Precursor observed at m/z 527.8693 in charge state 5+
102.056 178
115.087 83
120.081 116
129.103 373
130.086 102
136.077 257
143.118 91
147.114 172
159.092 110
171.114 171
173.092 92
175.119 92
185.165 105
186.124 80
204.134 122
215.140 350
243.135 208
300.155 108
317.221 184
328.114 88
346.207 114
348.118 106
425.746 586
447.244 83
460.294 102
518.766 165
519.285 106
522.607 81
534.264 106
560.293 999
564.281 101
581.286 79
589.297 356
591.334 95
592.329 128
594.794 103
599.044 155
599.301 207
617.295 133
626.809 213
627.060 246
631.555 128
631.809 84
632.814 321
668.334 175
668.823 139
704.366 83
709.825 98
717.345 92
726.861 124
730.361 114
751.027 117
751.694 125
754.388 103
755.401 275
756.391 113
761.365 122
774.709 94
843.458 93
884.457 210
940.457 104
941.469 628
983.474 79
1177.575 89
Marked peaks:
m/z 102.056: immonium E
m/z 129.103: y1-H2O
m/z 130.086: y1-NH3
m/z 136.077: immonium Y
m/z 147.114: y1
m/z 159.092: immonium W
m/z 186.124: y2-H2O
m/z 204.134: y2
m/z 215.140: a2
m/z 243.135: b2
m/z 317.221: y3
m/z 328.114: PDD internal
m/z 425.746: y7++
m/z 534.264: DYRV internal
m/z 589.297: y10++
m/z 632.814: y11++
m/z 668.334: y12++
m/z 717.345: y19+++
m/z 751.027: y20+++
m/z 761.365: y13++
m/z 774.709: y21+++
m/z 1177.575: y10
Ranking: {"LEAATGKGEKEWASPDDYRVDLGK": "high"}
Elemental formula: C115H179N31O40
Error: +6.7 ppm
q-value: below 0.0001
Protein: CRISPR-associated protein Csh2 (DEACI_0126, A0A8S0XCT7)
Residues: 260-283

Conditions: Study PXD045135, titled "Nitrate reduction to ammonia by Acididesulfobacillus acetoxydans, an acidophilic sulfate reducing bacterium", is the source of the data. The sample was obtained from Acididesulfobacillus acetoxydans. Experimental condition: strain: DSM 29876; material: cells; medium: anoxic basal medium with glycerol and yeast extract; time: mid-exponential phase; treatment: nitrate as electron acceptor (20 mM nitrate). Proteolytic enzyme: trypsin. Tandem mass spectra were obtained on Orbitrap Exploris 480 by means of HCD fragmentation.